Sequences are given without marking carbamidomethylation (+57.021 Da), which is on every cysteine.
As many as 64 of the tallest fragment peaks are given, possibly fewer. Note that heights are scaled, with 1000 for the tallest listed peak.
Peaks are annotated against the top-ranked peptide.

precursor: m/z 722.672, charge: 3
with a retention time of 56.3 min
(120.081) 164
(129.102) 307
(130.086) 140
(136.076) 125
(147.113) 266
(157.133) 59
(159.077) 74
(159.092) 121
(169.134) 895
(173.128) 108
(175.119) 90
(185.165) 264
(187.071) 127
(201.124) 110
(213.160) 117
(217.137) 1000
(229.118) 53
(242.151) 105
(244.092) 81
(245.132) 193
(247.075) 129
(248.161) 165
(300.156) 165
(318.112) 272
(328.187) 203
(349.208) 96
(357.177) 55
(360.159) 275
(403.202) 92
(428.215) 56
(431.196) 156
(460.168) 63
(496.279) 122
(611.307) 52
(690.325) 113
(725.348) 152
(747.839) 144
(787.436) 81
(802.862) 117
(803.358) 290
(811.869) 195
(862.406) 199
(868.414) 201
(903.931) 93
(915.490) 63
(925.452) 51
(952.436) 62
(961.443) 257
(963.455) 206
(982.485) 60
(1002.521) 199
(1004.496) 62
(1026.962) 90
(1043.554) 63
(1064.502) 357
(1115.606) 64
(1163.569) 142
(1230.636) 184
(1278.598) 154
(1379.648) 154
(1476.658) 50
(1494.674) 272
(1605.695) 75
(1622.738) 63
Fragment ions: 147.113: y1 +K | 248.161: y2 +T | 349.208: y3 +T | 496.279: y4 +F | 611.307: y5 +D | 725.348: y6 +N | 862.406: y7 +H | 963.455: y8 +T | 1064.502: y9 +T | 1163.569: y10 +V | 1278.598: y11 +D | 1379.648: y12 +T | 690.325: y12^2+ | 1494.674: y13 +D | 747.839: y13^2+ | 1622.738: y14 +Q | 811.869: y14^2+ | 868.414: y15^2+ +L | 903.931: y16^2+ +A | 961.443: y17^2+ +D | 1026.962: y18^2+ +M | 245.132: b2 +IM | 360.159: b3 +D | 431.196: b4 +A | 129.102: y1-18 | 130.086: y1-17 | 1476.658: y13-18 | 1605.695: y14-17 | 802.862: y14-18^2+ | 803.358: y14-17^2+ | 952.436: y17-18^2+ | 217.137: a2 | 403.202: a4 | 159.077: int(DA-28) | 173.128: int(VT-28) | 187.071: int(DA) | 201.124: int(VT) | 242.151: int(LQ) | 244.092: int(QD) | 247.075: int(MD) | 300.156: int(DAL) | 318.112: int(MDA) | 357.177: int(LQD) | 428.215: int(DALQ) | 460.168: int(QDTD) | 120.081: imm(F)
Top candidate: IMDALQDTDVTTHNDFTTK, 0.99
Chemical formula: C91H144N24O35S
Monoisotopic mass: 2164.9947 Da
Intensity explained: 74%
Bond coverage: 18 of 18
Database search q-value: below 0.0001
Protein match: Vitellogenin domain-containing protein (pum2, A0A8C4GTF6)
Location: 582-600
Neutral mass: 2164.994 Da

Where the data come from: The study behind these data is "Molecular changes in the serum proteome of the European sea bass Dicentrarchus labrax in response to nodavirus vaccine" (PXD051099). Sample origin: Dicentrarchus labrax. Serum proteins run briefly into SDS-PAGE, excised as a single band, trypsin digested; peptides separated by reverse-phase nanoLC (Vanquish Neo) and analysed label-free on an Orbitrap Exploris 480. Experimental condition: material: blood serum. Digest: trypsin. The mass spectrometer was Orbitrap Exploris 480.